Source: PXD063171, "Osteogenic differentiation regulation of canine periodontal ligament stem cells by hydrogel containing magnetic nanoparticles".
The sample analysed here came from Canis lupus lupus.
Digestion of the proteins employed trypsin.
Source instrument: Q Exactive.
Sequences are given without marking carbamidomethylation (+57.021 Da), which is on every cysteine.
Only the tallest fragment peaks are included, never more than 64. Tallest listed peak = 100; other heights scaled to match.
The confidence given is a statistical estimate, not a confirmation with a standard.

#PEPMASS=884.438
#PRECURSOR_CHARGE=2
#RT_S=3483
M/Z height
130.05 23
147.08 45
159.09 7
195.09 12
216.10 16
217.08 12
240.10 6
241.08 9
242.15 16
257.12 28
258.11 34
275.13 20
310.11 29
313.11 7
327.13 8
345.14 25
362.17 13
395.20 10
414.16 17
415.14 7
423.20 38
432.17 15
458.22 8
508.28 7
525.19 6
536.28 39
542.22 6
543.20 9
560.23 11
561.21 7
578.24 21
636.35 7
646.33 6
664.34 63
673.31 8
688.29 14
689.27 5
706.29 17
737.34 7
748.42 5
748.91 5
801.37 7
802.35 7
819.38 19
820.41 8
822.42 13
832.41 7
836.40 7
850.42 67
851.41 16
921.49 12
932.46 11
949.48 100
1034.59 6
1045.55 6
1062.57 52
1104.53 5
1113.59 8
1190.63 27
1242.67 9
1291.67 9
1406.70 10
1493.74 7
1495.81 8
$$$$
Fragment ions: 147.08 y1, 275.13 y2, 362.17 y3, 578.24 y5, 706.29 y6, 819.38 y7, 1104.53 y9, 195.09 b2, 310.11 b3, 423.20 b4, 536.28 b5, 664.34 b6, 850.42 b7, 949.48 b8, 1062.57 b9, 1190.63 b10, 1291.67 b11, 1406.70 b12, 1493.74 b13, 130.05 y1-NH3, 257.12 y2-H2O, 258.11 y2-NH3, 345.14 y3-NH3, 560.23 y5-H2O, 561.21 y5-NH3, 688.29 y6-H2O, 689.27 y6-NH3, 801.37 y7-H2O, 802.35 y7-NH3, 832.41 b7-H2O, 932.46 b8-NH3, 1045.55 b9-NH3, 395.20 a4, 508.28 a5, 636.35 a6, 822.42 a7, 921.49 a8, 216.10 int. SQ, 217.08 int. TD, 242.15 int. LQ, 432.17 int. QTDS, 458.22 int. LQTD, 159.09 imm W
Proposed peptide: GHDILQWVLQTDSQQ (99%)
Modified residues: none | Explained intensity: 84% | Cleavages seen: 13 of 14 | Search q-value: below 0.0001